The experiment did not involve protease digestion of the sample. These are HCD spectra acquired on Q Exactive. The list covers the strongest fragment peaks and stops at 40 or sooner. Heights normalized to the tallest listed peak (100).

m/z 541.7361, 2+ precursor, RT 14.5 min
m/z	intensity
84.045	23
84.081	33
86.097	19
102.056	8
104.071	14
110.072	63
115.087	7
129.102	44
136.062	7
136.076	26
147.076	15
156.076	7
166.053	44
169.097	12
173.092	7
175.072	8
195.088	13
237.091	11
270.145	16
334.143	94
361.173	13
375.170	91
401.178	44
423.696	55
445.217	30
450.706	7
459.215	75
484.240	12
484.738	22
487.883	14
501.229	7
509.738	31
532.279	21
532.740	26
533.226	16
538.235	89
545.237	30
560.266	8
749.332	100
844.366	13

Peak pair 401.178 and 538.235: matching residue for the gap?
The match is histidine (H): gap 137.057, residue mass 137.059.

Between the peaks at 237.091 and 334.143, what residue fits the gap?
It works out to 97.052, which fits proline (P) (residue mass 97.053).

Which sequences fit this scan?
  REDHPNPAM[Oxidation] 99%

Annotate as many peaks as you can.
- immonium E-H2O, 84.05
- immonium E, 102.06
- immonium H, 110.07
- y1, 166.05
- int PA, 169.10
- y2-CH4SO, 173.09
- y2, 237.09
- y3-CH4SO, 270.15
- y3, 334.14
- b6++, 375.17
- b3, 401.18
- b7++, 423.70
- b8-NH3++, 450.71
- b8++, 459.22
- parent-CH4SO++, 509.74
- parent-NH3++, 533.23
- b4, 538.24
- y5, 545.24
- b6, 749.33

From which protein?
5-phosphohydroxy-L-lysine phospho-lyase (PHYKPL, Q8IUZ5), residues 179 to 187.

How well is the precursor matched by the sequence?
The calculated m/z comes out at 541.7378, for an error of -3.2 ppm.

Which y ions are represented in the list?
y1, y2, y3 and y5.